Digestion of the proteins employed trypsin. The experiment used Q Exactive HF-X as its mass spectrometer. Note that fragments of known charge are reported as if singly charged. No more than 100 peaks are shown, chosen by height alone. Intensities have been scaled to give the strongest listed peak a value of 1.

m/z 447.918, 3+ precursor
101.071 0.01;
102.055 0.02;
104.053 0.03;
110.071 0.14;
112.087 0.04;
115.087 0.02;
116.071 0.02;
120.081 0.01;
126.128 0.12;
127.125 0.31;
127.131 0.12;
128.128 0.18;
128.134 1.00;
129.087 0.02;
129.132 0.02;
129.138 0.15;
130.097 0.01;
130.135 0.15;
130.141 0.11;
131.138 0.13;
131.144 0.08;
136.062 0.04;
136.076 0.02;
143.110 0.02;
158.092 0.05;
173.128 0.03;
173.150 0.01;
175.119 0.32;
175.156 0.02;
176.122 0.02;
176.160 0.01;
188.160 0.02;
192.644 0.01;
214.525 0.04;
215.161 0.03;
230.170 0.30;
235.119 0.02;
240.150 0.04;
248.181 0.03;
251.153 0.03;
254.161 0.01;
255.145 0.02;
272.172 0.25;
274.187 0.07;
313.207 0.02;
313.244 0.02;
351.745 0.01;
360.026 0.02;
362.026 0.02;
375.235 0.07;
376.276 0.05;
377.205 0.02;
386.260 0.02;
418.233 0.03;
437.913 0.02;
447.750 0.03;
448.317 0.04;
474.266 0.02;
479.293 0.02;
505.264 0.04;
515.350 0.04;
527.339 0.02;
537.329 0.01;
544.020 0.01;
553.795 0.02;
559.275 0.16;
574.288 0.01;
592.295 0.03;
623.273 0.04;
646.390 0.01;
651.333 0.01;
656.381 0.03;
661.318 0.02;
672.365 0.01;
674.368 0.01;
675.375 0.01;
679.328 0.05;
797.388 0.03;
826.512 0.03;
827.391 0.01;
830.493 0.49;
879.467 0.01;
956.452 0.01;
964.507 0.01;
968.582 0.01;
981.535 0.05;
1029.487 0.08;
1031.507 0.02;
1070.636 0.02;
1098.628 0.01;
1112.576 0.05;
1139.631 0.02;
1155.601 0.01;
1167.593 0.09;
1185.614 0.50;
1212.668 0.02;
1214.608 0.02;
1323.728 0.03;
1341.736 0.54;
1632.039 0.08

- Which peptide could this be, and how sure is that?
  [TMT6plex]-MGSSSMK[TMT6plex]R (secure)

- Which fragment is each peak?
  m/z 128.13: tag reporter
m/z 1341.74: precursor
m/z 175.12: y(1)
m/z 127.13: tag reporter
m/z 230.17: tag ion
m/z 128.13: tag reporter
m/z 129.14: tag reporter
m/z 130.14: tag reporter
m/z 131.14: tag reporter
m/z 127.13: tag reporter
m/z 126.13: tag reporter
m/z 130.14: tag reporter
m/z 131.14: tag reporter
m/z 158.09: y(1)-NH3
m/z 679.33: b(5)
m/z 981.54: y(7)
m/z 515.35: y(2)-NH3
m/z 112.09: immonium R-NH3
m/z 505.26: b(3)
m/z 592.30: b(4)
m/z 104.05: immonium M
m/z 418.23: b(2)
m/z 176.12: y(1)+i
m/z 129.13: tag reporter
m/z 661.32: b(5)-H2O
m/z 651.33: a(5)
m/z 646.39: y(3)-NH3
m/z 964.51: y(7)-NH3
m/z 574.29: b(4)-H2O